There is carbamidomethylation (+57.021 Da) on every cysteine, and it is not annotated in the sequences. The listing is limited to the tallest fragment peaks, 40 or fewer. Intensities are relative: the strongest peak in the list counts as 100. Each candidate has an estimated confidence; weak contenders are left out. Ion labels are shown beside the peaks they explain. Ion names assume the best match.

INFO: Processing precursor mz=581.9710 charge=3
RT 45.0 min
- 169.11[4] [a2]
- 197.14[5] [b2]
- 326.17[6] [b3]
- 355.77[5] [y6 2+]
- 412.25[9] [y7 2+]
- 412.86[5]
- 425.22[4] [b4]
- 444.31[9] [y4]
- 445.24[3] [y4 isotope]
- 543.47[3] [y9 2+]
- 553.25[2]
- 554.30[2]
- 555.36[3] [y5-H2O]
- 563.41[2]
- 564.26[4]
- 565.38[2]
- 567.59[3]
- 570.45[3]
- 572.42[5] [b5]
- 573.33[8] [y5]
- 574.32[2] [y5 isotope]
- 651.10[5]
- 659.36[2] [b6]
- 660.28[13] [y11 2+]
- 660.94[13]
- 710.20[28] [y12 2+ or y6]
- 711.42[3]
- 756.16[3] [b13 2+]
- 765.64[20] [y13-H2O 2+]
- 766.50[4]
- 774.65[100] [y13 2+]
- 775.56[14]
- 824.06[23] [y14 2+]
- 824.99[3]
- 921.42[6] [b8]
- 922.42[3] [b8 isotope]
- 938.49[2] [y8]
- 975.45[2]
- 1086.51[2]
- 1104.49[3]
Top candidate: PVEVFSFDLHEPLSK
Confidence: almost certain
Could also be: none in contention
Modified residues: none
Elemental formula: C82H122N18O24
Theoretical neutral mass: 1742.8879 Da
Measured neutral mass: 1742.891 Da
Peptide ends: one end was not made by the enzyme

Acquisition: Experimental condition: run type: standard; material: synthetic tryptic peptide pool. Instrument: Orbitrap Fusion ETD, CID. Low-resolution MS/MS; allow 0.5 m/z on fragment masses. Material: synthetic peptides.